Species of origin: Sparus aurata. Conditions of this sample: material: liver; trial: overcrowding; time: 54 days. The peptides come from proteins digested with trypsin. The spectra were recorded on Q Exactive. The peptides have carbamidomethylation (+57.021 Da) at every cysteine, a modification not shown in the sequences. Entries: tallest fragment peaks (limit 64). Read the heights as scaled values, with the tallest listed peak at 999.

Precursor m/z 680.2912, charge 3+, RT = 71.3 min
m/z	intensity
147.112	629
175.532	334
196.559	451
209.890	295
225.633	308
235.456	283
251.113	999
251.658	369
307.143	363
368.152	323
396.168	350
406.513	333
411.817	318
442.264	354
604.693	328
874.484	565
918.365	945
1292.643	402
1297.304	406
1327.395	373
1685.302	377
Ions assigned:
- y1 +K, 147.112
- y2 +C, 307.143
- y7, 918.365
- b2 +(+42.01)-AH, 251.113
- b3-H2O, 396.168
Best hit: (+42.01)-AHYEEVNVHGYDEFCK (0.90)
Modified residues: acetylation on the N-terminus
Chemical formula: C90H123N23O30S
Intensity explained: 36%
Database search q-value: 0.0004
From protein: Thioredoxin domain-containing protein 17 (TXNDC17, A0A671TLT8)
Species: Sparus aurata